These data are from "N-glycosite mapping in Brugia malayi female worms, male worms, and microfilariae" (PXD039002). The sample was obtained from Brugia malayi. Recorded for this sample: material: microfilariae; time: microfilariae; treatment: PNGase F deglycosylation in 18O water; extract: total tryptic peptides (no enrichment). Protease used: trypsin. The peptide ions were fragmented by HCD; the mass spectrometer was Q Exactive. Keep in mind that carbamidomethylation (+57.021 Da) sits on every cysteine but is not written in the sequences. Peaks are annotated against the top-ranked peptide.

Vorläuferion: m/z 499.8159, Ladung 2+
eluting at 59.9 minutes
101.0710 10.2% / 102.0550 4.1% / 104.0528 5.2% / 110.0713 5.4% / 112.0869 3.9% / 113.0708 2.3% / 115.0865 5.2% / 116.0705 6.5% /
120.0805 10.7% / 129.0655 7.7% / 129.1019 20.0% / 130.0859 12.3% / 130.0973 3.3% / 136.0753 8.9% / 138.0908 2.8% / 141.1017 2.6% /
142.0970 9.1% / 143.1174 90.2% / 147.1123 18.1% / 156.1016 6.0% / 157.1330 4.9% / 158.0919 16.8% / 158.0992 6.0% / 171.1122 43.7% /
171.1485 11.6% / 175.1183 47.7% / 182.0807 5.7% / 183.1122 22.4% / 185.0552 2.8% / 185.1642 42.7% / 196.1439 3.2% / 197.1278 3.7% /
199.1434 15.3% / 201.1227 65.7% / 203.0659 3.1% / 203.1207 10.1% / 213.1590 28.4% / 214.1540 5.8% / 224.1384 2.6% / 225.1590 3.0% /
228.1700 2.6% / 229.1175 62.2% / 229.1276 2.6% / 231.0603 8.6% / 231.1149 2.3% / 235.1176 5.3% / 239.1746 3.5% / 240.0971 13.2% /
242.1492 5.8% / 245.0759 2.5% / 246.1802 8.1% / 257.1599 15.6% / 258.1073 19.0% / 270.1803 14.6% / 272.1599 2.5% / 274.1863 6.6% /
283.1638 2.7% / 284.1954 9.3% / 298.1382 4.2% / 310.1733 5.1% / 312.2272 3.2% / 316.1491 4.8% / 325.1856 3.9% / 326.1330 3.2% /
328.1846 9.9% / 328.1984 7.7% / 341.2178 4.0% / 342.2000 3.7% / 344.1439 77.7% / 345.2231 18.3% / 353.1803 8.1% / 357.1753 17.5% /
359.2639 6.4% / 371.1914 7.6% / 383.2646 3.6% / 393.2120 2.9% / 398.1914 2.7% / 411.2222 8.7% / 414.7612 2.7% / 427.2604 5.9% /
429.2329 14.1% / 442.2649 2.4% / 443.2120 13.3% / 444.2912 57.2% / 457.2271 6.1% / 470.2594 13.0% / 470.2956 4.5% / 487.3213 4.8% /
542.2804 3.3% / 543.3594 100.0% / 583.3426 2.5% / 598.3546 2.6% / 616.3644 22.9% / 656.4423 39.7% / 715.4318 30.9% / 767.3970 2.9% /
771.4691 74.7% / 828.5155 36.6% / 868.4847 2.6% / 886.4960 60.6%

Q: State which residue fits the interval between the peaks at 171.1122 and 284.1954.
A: With a residue mass of 113.0841, leucine or isoleucine (L/I) matches the gap of 113.0832.

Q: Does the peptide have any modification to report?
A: No, none to report.

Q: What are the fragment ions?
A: y_1 +K at 147.1123, y_2 +V at 246.1802, y_3 +L at 359.2639, y_4 +Q at 487.3213, y_5 +E at 616.3644, y_6 +V at 715.4318, y_7 +I at 828.5155, y_7 2+ at 414.7612, b_2 +AV at 171.1122, b_3 +I at 284.1954, b_4 +V at 383.2646, y_1-H2O at 129.1019, y_1-NH3 at 130.0859, y_2-H2O at 228.1700, y_4-NH3 at 470.2956, y_5-H2O at 598.3546, a_2 at 143.1174, internal VIV at 312.2272, internal QLV at 341.2178, internal IVE at 342.2000, internal EQL-H2O at 353.1803, internal VEQ at 357.1753, internal EQL at 371.1914, internal IVEQ at 470.2594, imm. Q at 101.0710, imm. E at 102.0550

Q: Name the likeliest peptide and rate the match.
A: AVIVEQLVK, secure
Looks chimeric with: IDDIVVAVR [z=2] - y_1 at 175.1183, b_2 at 229.1175, y_2 at 274.1863, b_3 at 344.1439, y_3 at 345.2231, y_4 at 444.2912, b_4 at 457.2271, y_5 at 543.3594, y_6 at 656.4423, y_7 at 771.4691, y_8 at 886.4960